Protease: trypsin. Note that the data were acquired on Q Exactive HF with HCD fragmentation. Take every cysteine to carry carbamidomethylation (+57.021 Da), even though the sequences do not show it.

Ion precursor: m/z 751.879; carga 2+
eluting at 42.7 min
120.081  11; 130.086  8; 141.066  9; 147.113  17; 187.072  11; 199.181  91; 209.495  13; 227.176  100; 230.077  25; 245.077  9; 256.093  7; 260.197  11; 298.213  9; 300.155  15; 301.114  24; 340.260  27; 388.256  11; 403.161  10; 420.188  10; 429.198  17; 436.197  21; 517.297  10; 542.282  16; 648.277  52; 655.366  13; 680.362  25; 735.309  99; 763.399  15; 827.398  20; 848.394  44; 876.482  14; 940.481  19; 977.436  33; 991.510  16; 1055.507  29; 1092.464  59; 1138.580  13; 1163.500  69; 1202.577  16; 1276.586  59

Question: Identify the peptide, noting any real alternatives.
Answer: IILADEISPDTCR [0.99]

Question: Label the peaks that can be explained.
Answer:
187.07 int AD
199.18 a2
227.18 b2
245.08 int DE
298.21 int ILA
300.16 int LAD
340.26 b3
429.20 int LADE
436.20 y3
648.28 y5
655.37 b6
735.31 y6
848.39 y7
977.44 y8
1092.46 y9
1163.50 y10
1276.59 y11

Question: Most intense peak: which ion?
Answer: m/z 227.176 = b2; the first 2 residues (II), charge 1+.

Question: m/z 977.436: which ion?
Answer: m/z 977.436: y8, the last 8 residues (EISPDTCR), charge 1+.

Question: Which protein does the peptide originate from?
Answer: Phosphoribosylaminoimidazole-succinocarboxamide synthase (purC, P73471), residues 201 to 213.

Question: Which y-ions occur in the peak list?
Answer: y3, y5, y6, y7, y8, y9, y10 and y11.